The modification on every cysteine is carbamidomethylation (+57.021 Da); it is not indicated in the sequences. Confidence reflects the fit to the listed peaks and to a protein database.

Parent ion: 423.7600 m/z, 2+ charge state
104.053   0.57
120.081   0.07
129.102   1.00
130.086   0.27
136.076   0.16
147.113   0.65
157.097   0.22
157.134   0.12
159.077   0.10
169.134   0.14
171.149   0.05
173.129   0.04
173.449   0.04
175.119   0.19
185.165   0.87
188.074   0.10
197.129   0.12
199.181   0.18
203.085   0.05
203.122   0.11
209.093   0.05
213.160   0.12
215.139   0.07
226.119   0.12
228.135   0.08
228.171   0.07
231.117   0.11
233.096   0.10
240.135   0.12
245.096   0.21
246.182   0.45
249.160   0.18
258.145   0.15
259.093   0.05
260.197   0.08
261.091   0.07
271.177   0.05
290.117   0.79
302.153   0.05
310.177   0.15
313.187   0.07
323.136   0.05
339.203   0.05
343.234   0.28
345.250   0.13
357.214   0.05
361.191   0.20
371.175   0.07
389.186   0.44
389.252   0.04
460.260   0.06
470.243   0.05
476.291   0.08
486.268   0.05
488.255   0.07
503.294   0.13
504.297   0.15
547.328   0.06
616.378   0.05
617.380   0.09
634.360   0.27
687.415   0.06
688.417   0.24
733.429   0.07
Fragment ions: 147.11 -> y1, 246.18 -> y2, 345.25 -> y3, 476.29 -> y4, 547.33 -> y5, 634.36 -> y6, 733.43 -> y7, 213.16 -> b2, 129.10 -> y1-H2O, 130.09 -> y1-NH3, 228.17 -> y2-H2O, 185.17 -> a2, 240.14 -> internal VSA-H2O, 258.15 -> internal VSA, 290.12 -> internal SAM, 302.15 -> internal AMV, 389.19 -> internal VSAM, 104.05 -> imm(M)
Proposed peptides:
* IVSAMVVK (confidence 99%)
Formula: C38H71N9O10S
Mass error: +1.2 ppm
Bond coverage: 7 of 7
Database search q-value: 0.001
Protein match: Phosphoribosylformylglycinamidine synthase (purL, D5RA32)
Precursor neutral mass: 845.505 Da
Stretches of unproven order: none
Probable co-eluting peptide: GVAINTLR, charge 2, m/z 422.26; its peaks: 157.10 -> b2, 175.12 -> y1, 228.14 -> b3, 389.25 -> y3, 503.29 -> y4, 616.38 -> y5, 687.42 -> y6

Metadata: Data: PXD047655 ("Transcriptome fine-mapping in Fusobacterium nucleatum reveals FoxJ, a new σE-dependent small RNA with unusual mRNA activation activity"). Sample from Fusobacterium nucleatum subsp. nucleatum ATCC 23726. Sample details: strain: ATCC 23726; material: cells; genome: NZ_CP028109.1. Peptides were produced with trypsin as the protease. MS instrument: Orbitrap Fusion | fragmentation: HCD.